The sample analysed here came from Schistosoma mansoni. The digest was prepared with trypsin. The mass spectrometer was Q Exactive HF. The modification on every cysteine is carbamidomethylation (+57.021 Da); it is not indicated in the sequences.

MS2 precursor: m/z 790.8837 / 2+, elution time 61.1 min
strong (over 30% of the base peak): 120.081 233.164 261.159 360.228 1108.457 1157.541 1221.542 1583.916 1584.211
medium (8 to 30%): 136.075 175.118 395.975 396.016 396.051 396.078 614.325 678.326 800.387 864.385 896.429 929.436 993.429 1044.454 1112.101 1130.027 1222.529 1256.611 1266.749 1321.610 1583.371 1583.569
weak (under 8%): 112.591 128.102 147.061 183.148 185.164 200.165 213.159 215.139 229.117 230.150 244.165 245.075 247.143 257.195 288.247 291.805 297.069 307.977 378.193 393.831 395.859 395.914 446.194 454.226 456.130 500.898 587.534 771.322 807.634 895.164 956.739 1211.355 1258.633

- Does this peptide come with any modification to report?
  Yes - oxidation on M10.

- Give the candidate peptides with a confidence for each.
  IFVLDEADQM[Oxidation]LDR (firm)

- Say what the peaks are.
  Imm-F	120.08
y1	175.12
a2	233.16
b2	261.16
b3	360.23
y5-64	614.33
y5	678.33
y7-64	800.39
y7	864.39
y8-64	929.44
y8	993.43
y9-64	1044.45
y9	1108.46
y10-64	1157.54
y10	1221.54
y11-64	1256.61

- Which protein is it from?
  RNA helicase (G4LXB6), residues 164 to 176.

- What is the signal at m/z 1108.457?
  The ion y9 accounts for m/z 1108.457: the last 9 residues (DEADQMLDR), charge 1+.